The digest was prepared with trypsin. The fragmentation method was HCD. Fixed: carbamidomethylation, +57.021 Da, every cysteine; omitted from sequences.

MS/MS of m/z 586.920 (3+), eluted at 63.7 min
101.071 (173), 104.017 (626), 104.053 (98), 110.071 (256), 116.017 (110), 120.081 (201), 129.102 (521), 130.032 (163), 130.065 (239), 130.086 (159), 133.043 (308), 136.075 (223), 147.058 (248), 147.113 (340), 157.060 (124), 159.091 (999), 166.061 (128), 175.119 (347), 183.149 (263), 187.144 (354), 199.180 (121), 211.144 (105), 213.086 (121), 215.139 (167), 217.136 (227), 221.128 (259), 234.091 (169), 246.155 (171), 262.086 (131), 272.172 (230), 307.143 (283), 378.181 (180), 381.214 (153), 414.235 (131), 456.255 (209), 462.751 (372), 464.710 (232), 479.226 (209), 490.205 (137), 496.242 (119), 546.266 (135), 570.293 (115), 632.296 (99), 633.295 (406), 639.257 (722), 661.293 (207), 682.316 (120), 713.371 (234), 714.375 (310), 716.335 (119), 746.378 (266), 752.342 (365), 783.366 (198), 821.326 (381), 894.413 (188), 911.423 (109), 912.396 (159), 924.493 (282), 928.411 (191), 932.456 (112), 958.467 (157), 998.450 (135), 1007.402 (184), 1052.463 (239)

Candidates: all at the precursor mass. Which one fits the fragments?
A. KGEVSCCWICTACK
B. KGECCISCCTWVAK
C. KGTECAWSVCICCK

The answer is A. The counts of b and y ions that match are 10 for A, 1 for B and 3 for C.

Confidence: 99%
Peak labels: 159.091 imm W, 639.257 y5, 129.102 y1-H2O, 633.295 a6, 821.326 b7, 752.342 y6, 147.113 y1, 133.043 imm C(cam), 307.143 y2, 479.226 y4, 661.293 b6, 1007.402 b8, 378.181 y3, 130.086 y1-NH3, 414.235 b4